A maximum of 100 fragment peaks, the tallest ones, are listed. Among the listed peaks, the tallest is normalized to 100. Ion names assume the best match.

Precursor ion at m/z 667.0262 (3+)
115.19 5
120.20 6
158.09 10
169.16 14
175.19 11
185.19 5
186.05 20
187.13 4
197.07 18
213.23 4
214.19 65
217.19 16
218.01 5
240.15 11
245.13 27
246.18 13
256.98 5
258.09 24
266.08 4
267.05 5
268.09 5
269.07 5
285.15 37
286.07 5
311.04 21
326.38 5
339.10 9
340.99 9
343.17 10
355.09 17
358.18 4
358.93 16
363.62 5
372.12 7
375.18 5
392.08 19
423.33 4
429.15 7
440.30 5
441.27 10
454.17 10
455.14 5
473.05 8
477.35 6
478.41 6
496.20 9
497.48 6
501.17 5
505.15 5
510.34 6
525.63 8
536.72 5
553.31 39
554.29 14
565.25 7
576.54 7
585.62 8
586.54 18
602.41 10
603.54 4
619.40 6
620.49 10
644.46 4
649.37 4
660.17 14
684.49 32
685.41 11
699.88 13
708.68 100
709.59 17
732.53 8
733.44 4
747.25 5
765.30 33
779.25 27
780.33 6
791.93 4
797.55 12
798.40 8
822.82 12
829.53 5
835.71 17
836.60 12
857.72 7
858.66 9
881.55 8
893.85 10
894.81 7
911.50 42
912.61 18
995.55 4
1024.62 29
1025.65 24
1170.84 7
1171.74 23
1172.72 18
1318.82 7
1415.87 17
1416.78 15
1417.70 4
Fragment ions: 120.20 = imm F, 158.09 = y1-NH3, 175.19 = y1, 197.07 = b2-NH3, 214.19 = b2, 246.18 = y2, 285.15 = b3, 454.17 = b5-NH3, 478.41 = y4-H2O, 496.20 = y4, 553.31 = y5, 554.29 = y5 iso1, 586.54 = y10^2, 649.37 = b12-H2O^2, 660.17 = y11^2, 684.49 = y6, 685.41 = y6 iso1, 708.68 = y12^2, 765.30 = y13^2, 797.55 = y7, 822.82 = y14^2, 893.85 = y16^2, 911.50 = y8, 912.61 = y8 iso1, 1024.62 = y9, 1025.65 = y9 iso1, 1171.74 = y10, 1172.72 = y10 iso1, 1318.82 = y11, 1415.87 = y12, 1416.78 = y12 iso1
Peptide call: VNAADLPFFINLMGHLAR (99%)
Formula: C92H143N25O23S | Monoisotopic mass: 1998.0509 Da | Cleavages seen: 15 of 17 | Observed mass: 1998.057 Da | Stretches of unproven order: V1-N2, H15-L16

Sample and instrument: Sampled organism(s): Methylorubrum extorquens PA1. Experimental condition: strain: PA1; material: bacterial cells. enzyme=trypsin. MS/MS on Orbitrap Fusion, fragmentation by HCD. Fragment masses are of low resolution, good to about 0.5 m/z.